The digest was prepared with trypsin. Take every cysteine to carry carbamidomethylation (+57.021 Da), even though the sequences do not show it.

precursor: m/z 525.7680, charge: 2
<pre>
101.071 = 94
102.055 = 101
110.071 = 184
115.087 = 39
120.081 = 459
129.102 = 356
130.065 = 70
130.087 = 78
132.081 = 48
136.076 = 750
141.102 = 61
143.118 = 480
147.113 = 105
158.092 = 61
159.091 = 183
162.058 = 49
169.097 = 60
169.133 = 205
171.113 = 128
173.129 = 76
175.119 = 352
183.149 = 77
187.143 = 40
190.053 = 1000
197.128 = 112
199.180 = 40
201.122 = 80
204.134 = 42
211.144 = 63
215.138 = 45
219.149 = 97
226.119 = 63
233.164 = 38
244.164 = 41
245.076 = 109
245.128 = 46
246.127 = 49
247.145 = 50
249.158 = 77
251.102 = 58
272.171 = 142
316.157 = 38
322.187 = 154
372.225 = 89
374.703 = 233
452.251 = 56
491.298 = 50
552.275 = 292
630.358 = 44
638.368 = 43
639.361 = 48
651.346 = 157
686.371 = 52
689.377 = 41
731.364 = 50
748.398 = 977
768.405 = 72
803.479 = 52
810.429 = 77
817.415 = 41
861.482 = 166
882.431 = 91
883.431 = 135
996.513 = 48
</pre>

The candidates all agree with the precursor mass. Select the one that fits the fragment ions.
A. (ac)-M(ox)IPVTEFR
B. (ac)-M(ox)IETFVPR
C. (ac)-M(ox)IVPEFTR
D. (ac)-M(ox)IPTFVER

(A)
The b and y ion matches total 8 for A, 6 for B, 6 for C and 6 for D.

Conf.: 0.99
Peak assignments:
mz,ion
190.053,b1
748.398,y6
120.081,imm(F)
175.119,y1
552.275,y4
374.703,y6²⁺
169.133,internal PV-CO
861.482,y7
651.346,y5
322.187,y2
197.128,internal PV
102.055,imm(E)
201.122,internal VT
183.149,internal IP-CO
173.129,internal VT-CO
211.144,internal IP
158.092,y1-NH3
162.058,a1